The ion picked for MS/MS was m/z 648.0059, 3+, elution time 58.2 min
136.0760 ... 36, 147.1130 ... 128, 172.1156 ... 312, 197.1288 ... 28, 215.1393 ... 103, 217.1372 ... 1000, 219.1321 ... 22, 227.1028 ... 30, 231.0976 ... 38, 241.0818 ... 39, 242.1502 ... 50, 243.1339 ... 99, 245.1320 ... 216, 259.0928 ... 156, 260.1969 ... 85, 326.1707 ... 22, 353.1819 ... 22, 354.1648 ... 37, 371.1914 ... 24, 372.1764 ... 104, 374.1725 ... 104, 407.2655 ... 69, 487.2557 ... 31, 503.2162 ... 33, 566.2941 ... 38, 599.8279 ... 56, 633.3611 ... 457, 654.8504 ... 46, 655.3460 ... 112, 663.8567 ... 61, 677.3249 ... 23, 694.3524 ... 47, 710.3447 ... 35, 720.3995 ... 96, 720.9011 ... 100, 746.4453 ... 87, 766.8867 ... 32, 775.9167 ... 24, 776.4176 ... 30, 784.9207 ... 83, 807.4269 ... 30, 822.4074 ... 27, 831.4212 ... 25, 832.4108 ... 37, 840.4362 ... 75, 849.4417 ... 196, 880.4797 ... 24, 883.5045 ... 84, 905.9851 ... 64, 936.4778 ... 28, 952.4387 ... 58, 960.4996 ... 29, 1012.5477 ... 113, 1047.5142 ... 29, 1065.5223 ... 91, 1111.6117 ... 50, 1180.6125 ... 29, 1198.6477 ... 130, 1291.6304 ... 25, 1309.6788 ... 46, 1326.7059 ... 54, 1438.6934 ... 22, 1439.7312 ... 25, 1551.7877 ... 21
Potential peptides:
#1 MLEEIQSVEHIPEFIK (99%)
Theoretical neutral mass: 1940.9918 Da
Intensity explained: 77%
Backbone bonds with an ion: 14 of 15
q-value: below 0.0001
Protein match: Citrate synthase (GPY51_02795, A0A6L9JJ64)
Position in protein: 275-290
Precursor neutral mass: 1940.996 Da
Annotated peaks: 147.11 y1, 215.14 LE-CO internal, 217.14 a2, 227.10 PE internal, 231.10 EE-CO internal, 241.08 EE-H2O internal, 242.15 IQ internal, 243.13 LE internal, 245.13 b2, 259.09 EE internal, 260.20 y2, 353.18 EIQ-H2O internal, 354.16 LEE-H2O internal, 371.19 EIQ internal, 372.18 LEE internal, 374.17 b3, 407.27 y3, 487.26 IPEF internal, 503.22 b4, 599.83 y10 2+, 633.36 y5, 654.85 y11-H2O 2+, 663.86 y11 2+, 720.40 y12 2+, 720.90 y12 2+ iso1, 746.45 y6, 775.92 y13-H2O 2+, 776.42 y13-H2O 2+ iso1, 784.92 y13 2+, 840.44 y14-H2O 2+, 849.44 y14 2+, 883.50 y7, 905.99 y15 2+, 1012.55 y8, 1111.61 y9, 1198.65 y10, 1291.63 b11-H2O, 1326.71 y11

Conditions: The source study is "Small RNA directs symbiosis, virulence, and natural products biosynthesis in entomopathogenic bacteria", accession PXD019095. Source organism: Photorhabdus laumondii. The digest was prepared with trypsin. Instrument used: Q Exactive.